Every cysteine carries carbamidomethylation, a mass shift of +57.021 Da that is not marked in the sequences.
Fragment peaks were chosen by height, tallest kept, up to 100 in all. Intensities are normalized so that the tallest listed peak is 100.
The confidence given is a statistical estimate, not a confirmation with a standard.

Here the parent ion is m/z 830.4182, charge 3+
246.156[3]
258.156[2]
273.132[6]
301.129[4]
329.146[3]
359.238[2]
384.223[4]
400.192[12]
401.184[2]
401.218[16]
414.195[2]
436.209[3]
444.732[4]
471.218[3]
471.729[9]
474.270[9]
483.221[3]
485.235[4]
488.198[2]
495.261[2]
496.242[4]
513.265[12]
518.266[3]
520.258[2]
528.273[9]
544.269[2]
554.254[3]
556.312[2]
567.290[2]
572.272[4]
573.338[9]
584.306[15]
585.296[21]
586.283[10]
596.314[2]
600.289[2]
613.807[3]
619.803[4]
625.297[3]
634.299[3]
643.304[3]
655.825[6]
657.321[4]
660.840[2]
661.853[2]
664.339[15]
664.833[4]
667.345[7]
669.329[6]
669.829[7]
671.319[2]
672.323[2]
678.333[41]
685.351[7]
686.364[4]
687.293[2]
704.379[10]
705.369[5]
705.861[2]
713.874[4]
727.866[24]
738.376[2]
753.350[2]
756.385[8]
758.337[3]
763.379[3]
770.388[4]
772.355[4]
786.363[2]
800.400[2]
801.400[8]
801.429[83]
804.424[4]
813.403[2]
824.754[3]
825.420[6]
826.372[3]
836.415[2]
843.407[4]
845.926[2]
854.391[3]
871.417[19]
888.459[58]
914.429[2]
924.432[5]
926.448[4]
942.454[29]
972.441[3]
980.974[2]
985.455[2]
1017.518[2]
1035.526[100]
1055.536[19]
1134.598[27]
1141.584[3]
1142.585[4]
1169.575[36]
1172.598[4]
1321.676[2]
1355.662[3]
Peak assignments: none made
Interpretation: no confident match
Observed mass: 2488.233 Da

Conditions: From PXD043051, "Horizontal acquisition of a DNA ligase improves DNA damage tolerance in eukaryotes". Sampled organism(s): Adineta vaga. Conditions of this sample: material: whole animal soluble protein extract. Cleaved with trypsin. MS instrument: timsTOF Pro.